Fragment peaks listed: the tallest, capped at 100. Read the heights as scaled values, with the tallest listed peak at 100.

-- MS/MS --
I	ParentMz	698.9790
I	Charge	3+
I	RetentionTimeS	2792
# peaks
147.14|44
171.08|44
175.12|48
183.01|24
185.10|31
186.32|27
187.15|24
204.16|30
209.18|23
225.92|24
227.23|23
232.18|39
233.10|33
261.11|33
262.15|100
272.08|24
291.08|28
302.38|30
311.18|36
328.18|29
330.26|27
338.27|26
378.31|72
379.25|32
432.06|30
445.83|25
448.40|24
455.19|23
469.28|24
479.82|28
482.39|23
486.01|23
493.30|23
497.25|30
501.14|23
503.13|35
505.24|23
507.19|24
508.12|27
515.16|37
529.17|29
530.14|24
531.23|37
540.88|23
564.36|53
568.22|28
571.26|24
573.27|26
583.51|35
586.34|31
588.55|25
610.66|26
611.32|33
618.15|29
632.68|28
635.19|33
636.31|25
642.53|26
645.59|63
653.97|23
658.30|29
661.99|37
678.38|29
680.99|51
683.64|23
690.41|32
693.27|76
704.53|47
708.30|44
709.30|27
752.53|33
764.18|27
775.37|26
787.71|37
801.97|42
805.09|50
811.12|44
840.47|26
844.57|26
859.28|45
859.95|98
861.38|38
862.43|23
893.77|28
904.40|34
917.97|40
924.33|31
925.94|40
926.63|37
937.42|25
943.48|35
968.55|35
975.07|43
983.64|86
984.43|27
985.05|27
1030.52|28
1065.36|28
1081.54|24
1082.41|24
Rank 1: unknown

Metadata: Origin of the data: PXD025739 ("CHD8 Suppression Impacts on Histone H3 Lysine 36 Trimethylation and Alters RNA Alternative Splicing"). Organism(s): Homo sapiens. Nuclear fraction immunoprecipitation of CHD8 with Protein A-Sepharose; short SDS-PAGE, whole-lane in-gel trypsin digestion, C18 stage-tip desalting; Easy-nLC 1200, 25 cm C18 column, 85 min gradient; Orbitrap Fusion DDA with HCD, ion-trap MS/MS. Conditions of this sample: strain: iPSC-derived neural progenitor line GM8330-8; material: nuclear fraction; treatment: CHD8 immunoprecipitation (antibody NB100-60418, C-terminal); extract: co-immunoprecipitate, in-gel trypsin digest. Proteins were cut into peptides with trypsin. The spectra come from Orbitrap Fusion, and fragmentation was by HCD. Low-resolution MS/MS; allow 0.5 m/z on fragment masses.